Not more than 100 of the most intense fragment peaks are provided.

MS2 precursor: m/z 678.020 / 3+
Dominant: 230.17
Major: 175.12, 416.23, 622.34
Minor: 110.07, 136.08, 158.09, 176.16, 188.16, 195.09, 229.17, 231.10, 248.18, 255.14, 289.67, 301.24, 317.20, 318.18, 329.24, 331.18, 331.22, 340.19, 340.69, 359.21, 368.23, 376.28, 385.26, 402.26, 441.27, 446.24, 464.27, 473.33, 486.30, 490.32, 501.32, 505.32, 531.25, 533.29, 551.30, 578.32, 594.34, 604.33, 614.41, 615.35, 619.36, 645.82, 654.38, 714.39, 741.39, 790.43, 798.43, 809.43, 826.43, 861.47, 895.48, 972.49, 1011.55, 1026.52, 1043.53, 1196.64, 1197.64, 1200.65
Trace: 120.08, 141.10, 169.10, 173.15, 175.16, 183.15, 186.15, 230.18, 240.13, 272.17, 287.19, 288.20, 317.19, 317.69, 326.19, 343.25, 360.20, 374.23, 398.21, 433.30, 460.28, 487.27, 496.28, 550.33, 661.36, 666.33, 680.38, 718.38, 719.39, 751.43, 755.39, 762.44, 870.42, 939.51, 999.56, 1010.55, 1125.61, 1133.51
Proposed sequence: (+229.16)-SFSAPAAQAYGHETPLR
Est. probability: 99%
PTMs: a TMT 6/10/11-plex tag on the N-terminus
Chemical formula: C88[13C]4H139N24[15N]O27
Backbone bonds with an ion: 15 of 16
Measured neutral mass: 2031.038 Da
Labelled peaks: 110.07 = immonium H, 120.08 = immonium F, 136.08 = immonium Y, 158.09 = y_1-NH3, 175.12 = y_1, 230.17 = whole tag, 240.13 = internal APA, 288.20 = y_2, 317.20 = b_1, 368.23 = y_3-NH3, 385.26 = y_3, 464.27 = b_2, 486.30 = y_4, 533.29 = b_3-H2O, 551.30 = b_3, 594.34 = a_4, 604.33 = b_4-H2O, 615.35 = y_5, 622.34 = b_4, 719.39 = b_5, 762.44 = a_6, 790.43 = b_6, 809.43 = y_7, 861.47 = b_7, 972.49 = y_8, 1043.53 = y_9

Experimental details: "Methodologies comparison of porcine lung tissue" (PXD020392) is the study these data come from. Species sampled: Sus scrofa domesticus. Sample details: material: lung tissue; tmt mix: control and hydrogen sulfide inhalation lung samples; fraction: fraction 4. Enzyme: trypsin. Run on Orbitrap Fusion Lumos, fragmented with HCD.